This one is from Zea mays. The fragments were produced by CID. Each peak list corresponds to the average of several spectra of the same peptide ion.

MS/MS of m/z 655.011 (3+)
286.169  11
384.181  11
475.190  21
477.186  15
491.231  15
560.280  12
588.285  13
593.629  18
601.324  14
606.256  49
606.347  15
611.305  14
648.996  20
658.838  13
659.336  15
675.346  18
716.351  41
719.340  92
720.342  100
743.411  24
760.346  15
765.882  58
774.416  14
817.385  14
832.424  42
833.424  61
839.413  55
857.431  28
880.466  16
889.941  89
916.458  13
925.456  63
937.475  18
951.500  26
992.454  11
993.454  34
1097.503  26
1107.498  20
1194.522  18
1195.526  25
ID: IATFVDDHIAHHAQFLK
Probability: 99%
Elemental formula: C91H135N25O24
Theoretical neutral mass: 1962.0112 Da
Intensity explained: 43%
Backbone bonds with an ion: 11 of 16
Residues the ladder does not order: H8-I9, A13-K17
Annotated peaks:
286.169  11 "b3+"
384.181  11 "n/a"
475.190  21 "n/a"
477.186  15 "int. FVDD"
491.231  15 "n/a"
560.280  12 "n/a"
588.285  13 "n/a"
593.629  18 "y15+++"
601.324  14 "y10++"
606.256  49 "n/a"
606.347  15 "y5+"
611.305  14 "n/a"
648.996  20 "prec-H2O+++"
658.838  13 "y11++"
659.336  15 "y11++ iso1"
675.346  18 "n/a"
716.351  41 "y12++"
719.340  92 "n/a"
720.342  100 "n/a"
743.411  24 "y6+"
760.346  15 "n/a"
765.882  58 "y13++"
774.416  14 "n/a"
817.385  14 "n/a"
832.424  42 "n/a"
833.424  61 "n/a"
839.413  55 "y14++"
857.431  28 "n/a"
880.466  16 "y7+"
889.941  89 "y15++"
916.458  13 "y16-H2O++"
925.456  63 "y16++"
937.475  18 "n/a"
951.500  26 "y8+"
992.454  11 "n/a"
993.454  34 "n/a"
1097.503  26 "n/a"
1107.498  20 "n/a"
1194.522  18 "n/a"
1195.526  25 "n/a"